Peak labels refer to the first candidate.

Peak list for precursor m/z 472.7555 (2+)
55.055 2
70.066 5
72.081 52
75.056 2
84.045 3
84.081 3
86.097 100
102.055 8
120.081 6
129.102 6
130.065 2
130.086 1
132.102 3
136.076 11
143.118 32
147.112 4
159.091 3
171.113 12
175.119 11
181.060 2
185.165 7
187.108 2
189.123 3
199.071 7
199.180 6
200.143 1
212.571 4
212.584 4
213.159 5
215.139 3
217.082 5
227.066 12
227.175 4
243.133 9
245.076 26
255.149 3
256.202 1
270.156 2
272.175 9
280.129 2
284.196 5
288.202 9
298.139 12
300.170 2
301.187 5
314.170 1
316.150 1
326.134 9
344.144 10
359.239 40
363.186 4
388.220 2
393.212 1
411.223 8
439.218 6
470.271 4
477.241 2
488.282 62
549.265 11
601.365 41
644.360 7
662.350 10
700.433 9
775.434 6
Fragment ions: imm V = 72.081, imm E-18 = 84.045, imm L/I = 86.097, a1 = 102.055, y1 = 175.119, internal VL-28 = 185.165, internal VL = 213.159, internal LE-28 = 215.139, a2 = 217.082, b2-18 = 227.066, internal LE = 243.133, b2 = 245.076, y2 = 288.202, y5^2 = 301.187, internal LEA = 314.170, a3 = 316.150, b3-18 = 326.134, b3 = 344.144, y3 = 359.239, b4-18 = 439.218, y4-18 = 470.271, y4 = 488.282, y5 = 601.365, y6 = 700.433
ID: EDVLEALR
Estimated probability: 99%
Elemental formula: C40H69N11O15 | Calculated mass: 943.4975 Da | Error: -1.1 ppm | Matched intensity: 67% | Cleavages seen: 6 of 7 | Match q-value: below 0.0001 | Protein match: Pyridoxal phosphate phosphatase phospho2 (CNAG_04236, J9VRU6) | Species: Cryptococcus neoformans | Observed mass: 943.496 Da

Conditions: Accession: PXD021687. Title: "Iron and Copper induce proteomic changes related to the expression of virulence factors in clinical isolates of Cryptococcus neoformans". Species sampled: Cryptococcus neoformans VNI. Experimental condition: strain: clinical isolate 2807 (VNI); material: cytoplasmic protein extract of yeast cells; medium: minimal medium. Peptides were generated by digestion with trypsin. The mass spectrometer used for acquisition was Q Exactive HF.